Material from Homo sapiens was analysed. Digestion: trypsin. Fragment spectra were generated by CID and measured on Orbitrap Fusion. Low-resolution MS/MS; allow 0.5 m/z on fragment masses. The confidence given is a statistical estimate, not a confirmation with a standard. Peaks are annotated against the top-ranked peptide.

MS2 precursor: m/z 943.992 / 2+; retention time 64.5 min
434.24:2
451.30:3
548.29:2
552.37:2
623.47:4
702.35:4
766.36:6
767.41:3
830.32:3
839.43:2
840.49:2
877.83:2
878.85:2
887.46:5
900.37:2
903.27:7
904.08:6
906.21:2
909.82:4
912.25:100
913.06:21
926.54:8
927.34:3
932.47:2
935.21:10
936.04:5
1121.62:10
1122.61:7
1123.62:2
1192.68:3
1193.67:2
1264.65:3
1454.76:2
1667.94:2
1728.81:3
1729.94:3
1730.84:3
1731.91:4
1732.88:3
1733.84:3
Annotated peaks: 451.30: y1, 552.37: y2, 623.47: y3, 839.43: y5, 1121.62: y8, 1192.68: y9, 434.24: b1, 548.29: b2, 766.36: b4, 1264.65: b9, 935.21: precursor-H2O++, 767.41: b4 isotope, 1122.61: y8 isotope, 1193.67: y9 isotope
Ranked matches:
* [+304.2071]-ENM[+15.9949]APANSEATK[+304.2071] | high
Modifications: a TMTpro tag on the N-terminus, oxidation on M3 and a TMTpro tag on K12; Theoretical neutral mass: 1885.9701 Da; Explained intensity: 23%; Bond coverage: 8 of 11; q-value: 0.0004; Protein: Rab11 family-interacting protein 1 (RAB11FIP1, Q6WKZ4); Residues: 410-421; Protein's organism: Homo sapiens; Order not fixed by the main ion series: P5-N7, S8-E9